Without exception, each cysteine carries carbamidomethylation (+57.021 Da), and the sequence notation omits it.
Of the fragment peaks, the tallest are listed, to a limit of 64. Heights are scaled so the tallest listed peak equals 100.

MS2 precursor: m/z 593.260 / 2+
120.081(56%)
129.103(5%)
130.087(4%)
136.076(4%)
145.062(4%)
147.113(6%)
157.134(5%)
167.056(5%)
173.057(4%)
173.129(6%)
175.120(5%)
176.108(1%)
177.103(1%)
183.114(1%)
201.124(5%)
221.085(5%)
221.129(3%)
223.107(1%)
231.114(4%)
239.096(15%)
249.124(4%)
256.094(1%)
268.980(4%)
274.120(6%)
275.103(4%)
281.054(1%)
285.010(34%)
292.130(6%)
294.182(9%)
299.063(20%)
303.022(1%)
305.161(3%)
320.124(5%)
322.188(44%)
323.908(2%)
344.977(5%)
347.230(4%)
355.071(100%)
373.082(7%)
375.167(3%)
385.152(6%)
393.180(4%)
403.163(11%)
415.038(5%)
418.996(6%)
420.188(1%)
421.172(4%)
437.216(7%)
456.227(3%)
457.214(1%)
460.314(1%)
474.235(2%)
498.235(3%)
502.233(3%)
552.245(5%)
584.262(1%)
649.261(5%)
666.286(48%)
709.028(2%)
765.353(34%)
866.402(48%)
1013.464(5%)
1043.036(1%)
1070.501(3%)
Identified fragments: 175.12 [y1 +R] | 322.19 [y2 +F] | 437.22 [y3 +D] | 552.25 [y4 +D] | 666.29 [y5 +N] | 765.35 [y6 +V] | 866.40 [y7 +T] | 1013.46 [y8 +F] | 1070.50 [y9 +G] | 173.06 [b2 +N[+0.9840]G] | 320.12 [b3 +F] | 421.17 [b4 +T] | 305.16 [y2-NH3] | 420.19 [y3-NH3] | 649.26 [y5-NH3] | 498.24 [y8-H2O(2+)] | 403.16 [b4-H2O] | 502.23 [b5-H2O] | 145.06 [a2] | 292.13 [a3] | 393.18 [a4] | 584.26 [parent-H2O(2+)] | 173.13 [TV-CO internal] | 183.11 [TV-H2O internal] | 201.12 [TV internal] | 221.13 [FT-CO internal] | 231.11 [FT-H2O internal] | 249.12 [FT internal] | 120.08 [F immonium]
Best hit: N[+0.9840]GFTVNDDFR
Match confidence: 90%
Mods: deamidation on N1
Formula: C51H72N14O19
Calculated monoisotopic mass: 1184.5098 Da
Source protein: UBX domain-containing protein 2A (UBXN2A, P68543)
Residues: 70-79
Precursor neutral mass: 1184.505 Da
Residues whose order the peaks leave open: none

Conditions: The sample was taken from Homo sapiens. Proteolytic enzyme: trypsin. Fragmentation | HCD.